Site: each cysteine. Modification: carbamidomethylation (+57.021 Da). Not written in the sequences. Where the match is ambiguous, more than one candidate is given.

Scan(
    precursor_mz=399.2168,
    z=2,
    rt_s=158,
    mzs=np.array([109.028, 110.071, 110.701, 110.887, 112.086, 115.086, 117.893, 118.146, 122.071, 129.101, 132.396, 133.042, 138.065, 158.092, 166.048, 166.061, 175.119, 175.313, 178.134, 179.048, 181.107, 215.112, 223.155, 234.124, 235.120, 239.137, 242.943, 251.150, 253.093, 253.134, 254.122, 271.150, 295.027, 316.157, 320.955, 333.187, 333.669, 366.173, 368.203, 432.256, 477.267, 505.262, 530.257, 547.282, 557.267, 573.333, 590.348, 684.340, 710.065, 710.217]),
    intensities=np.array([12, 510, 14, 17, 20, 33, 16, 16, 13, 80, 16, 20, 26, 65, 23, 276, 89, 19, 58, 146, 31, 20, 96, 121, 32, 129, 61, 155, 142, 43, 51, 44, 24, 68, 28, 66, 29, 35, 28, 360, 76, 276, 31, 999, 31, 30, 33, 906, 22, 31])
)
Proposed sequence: IHDVTGR (0.98)
Modifications: none | Formula: C33H56N12O11 | Calculated mass: 796.4192 Da | Precursor error: -0.1 ppm | Explained intensity: 66% | Bond coverage: 5 of 6 | Neutral mass: 796.419 Da
Matched peaks:
- 110.071: imm H
- 112.086: imm R-NH3
- 158.092: y1-NH3
- 175.119: y1
- 215.112: y2-NH3
- 223.155: a2
- 251.150: b2
- 253.093: HD internal
- 316.157: y3-NH3
- 333.187: y3
- 333.669: y6-H2O(2+)
- 366.173: b3
- 432.256: y4
- 530.257: y5-NH3
- 547.282: y5
- 684.340: y6

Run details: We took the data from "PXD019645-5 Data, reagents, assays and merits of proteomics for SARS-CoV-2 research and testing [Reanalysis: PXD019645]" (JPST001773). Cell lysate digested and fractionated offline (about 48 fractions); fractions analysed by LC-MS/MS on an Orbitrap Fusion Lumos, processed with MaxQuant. The digestion used trypsin. Source instrument: Orbitrap Fusion Lumos.